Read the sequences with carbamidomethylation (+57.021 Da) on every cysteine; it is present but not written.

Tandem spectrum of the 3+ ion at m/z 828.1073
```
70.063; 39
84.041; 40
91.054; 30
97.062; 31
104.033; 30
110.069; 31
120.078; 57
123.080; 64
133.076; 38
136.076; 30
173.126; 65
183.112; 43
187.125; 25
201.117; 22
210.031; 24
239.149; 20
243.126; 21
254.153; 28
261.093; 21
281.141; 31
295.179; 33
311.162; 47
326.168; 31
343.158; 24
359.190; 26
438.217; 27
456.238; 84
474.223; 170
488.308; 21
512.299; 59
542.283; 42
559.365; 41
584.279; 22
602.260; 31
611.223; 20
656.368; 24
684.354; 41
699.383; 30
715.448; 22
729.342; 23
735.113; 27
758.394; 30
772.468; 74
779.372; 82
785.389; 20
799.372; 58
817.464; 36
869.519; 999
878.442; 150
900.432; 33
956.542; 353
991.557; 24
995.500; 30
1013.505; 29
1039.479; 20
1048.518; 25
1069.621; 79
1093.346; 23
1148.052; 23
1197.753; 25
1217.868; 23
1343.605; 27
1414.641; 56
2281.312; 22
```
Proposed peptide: DLVKEKVGEVTYVELLM[Oxidation]DAEGK as its M+1 isotope [40%]; or EDISQGVHISVYRVRNLSNPAK [5%]; or anything else [55%]
The evidence is split between these peptides.
Ions assigned, taking the likeliest candidate: y7+ (779.37); y18++ (1013.51); b8+ (869.52); y8-NH3++ (438.22); a2+ (201.12); immonium Y (136.08)

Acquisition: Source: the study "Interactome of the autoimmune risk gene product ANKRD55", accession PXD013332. This sample is of Homo sapiens origin. The sample: strain: HEK293; material: cells; genotype: untransfected (mock); extract: total protein extract, FLAG immunoprecipitate; method: nanoLC-MS/MS, LTQ Orbitrap XL, DDA CID. Digestion enzyme: trypsin. Which fragmentation method? CID.